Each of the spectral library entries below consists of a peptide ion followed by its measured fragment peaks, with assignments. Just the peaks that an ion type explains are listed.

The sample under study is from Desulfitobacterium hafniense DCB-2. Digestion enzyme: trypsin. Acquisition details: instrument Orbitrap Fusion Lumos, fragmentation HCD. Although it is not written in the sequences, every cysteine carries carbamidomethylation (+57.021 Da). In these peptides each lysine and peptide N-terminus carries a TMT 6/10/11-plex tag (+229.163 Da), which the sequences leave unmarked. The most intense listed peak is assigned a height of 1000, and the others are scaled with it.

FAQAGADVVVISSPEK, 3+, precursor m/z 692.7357
[171.151,28] VV-28 internal
[183.114,14] IS-18 internal
[185.166,31] VI-28 internal
[187.073,17] AD internal
[187.109,35] DV-28 internal
[199.146,27] VV internal
[201.125,15] IS internal
[213.161,16] VI internal
[215.104,12] DV internal
[230.172,169] whole tag
[244.095,87] GAD internal
[301.692,81] y_3^2
[315.132,88] AGAD internal
[349.247,11] a_1
[376.279,216] y_1
[377.242,37] b_1
[420.285,12] a_2
[448.280,65] b_2
[487.312,16] y_2-18
[505.323,85] y_2
[548.345,20] a_3
[576.339,227] b_3
[584.366,12] y_3-18
[602.376,521] y_3
[619.382,13] a_4
[630.349,13] b_4-17
[647.377,146] b_4
[671.399,20] y_4-18
[687.372,23] b_5-17
[689.409,198] y_4
[704.399,127] b_5
[747.440,19] a_6
[758.429,22] y_5-18
[775.436,98] b_6
[776.441,324] y_5
[889.526,123] y_6
[890.464,1000] b_7
[961.538,27] a_8
[988.595,56] y_7
[989.533,383] b_8
[1060.607,17] a_9
[1087.665,14] y_8
[1088.602,197] b_9
[1187.671,54] b_10
Match confidence: almost certain

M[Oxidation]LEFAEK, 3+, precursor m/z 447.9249
[102.056,145] immonium E
[120.082,716] immonium F
[230.172,1000] whole tag
[244.160,62] y_2-18^2
[376.279,801] y_1
[377.209,637] b_1
[426.295,139] b_2-64
[462.299,87] a_2
[487.312,158] y_2-18
[490.294,397] b_2
[505.323,579] y_2
[555.339,484] b_3-64
[558.350,57] y_3-18
[576.360,365] y_3
[591.342,73] a_3
[619.337,470] b_3
[702.408,108] b_4-64
[723.430,86] y_4
[738.411,43] a_4
[766.406,110] b_4
Match confidence: almost certain

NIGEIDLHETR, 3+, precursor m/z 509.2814
[102.056,95] immonium E
[110.072,341] immonium H
[158.094,57] y_1-17
[175.121,175] y_1
[187.073,78] GE internal
[201.125,53] ID-28 internal
[223.158,38] LH-28 internal
[229.121,59] ID internal
[230.173,156] whole tag
[239.116,41] HE-28 internal
[249.101,33] HE-18 internal
[251.153,105] LH internal
[259.143,32] y_2-17
[267.112,137] HE internal
[271.641,647] y_4^2
[276.170,493] y_2
[316.222,55] a_1
[328.183,136] y_5^2
[344.217,435] b_1
[366.181,65] DLH internal
[380.197,39] LHE internal
[385.697,44] y_6^2
[387.203,69] y_3-18
[388.187,27] y_3-17
[405.214,473] y_3
[429.307,139] a_2
[457.303,307] b_2
[495.225,34] DLHE internal
[514.325,484] b_3
[525.248,65] y_4-17
[542.274,583] y_4
[615.373,286] a_4
[626.342,28] b_4-17
[643.369,1000] b_4
[655.359,302] y_5
[728.459,26] a_5
[752.377,22] y_6-18
[753.363,29] y_6-17
[756.454,78] b_5
[770.387,343] y_6
[853.471,26] b_6-18
[854.460,29] b_6-17
[871.482,599] b_6
[883.473,58] y_7
[984.567,59] b_7
[1069.538,42] y_9
Match confidence: almost certain